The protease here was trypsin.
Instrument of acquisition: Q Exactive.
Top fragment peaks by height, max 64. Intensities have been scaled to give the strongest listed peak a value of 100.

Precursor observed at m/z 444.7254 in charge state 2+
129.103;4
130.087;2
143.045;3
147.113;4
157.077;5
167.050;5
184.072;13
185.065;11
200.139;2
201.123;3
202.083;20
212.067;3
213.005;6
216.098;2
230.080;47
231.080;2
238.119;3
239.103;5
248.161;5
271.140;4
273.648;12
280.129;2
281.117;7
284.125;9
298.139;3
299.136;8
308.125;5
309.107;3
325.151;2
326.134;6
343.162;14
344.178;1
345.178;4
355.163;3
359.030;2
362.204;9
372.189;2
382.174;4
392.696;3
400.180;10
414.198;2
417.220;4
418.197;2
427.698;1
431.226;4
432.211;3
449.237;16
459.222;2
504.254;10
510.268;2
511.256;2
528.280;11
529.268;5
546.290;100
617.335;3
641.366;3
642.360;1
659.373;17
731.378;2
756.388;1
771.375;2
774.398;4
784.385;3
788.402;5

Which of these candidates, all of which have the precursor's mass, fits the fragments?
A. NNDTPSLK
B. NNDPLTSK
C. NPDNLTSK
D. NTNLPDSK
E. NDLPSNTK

E
Matched b and y ion counts: 2 for A, 2 for B, 2 for C, 3 for D and 10 for E.

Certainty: 99%
Fragment matches:
| m/z | ion |
|---|---|
| 147.113 | y1 |
| 248.161 | y2 |
| 362.204 | y3 |
| 449.237 | y4 |
| 546.290 | y5 |
| 273.648 | y5++ |
| 659.373 | y6 |
| 774.398 | y7 |
| 230.080 | b2 |
| 343.162 | b3 |
| 129.103 | y1-H2O |
| 130.087 | y1-NH3 |
| 345.178 | y3-NH3 |
| 431.226 | y4-H2O |
| 432.211 | y4-NH3 |
| 528.280 | y5-H2O |
| 529.268 | y5-NH3 |
| 641.366 | y6-H2O |
| 756.388 | y7-H2O |
| 212.067 | b2-H2O |
| 325.151 | b3-H2O |
| 326.134 | b3-NH3 |
| 202.083 | a2 |
| 216.098 | internal-NT |
| 299.136 | internal-PSN |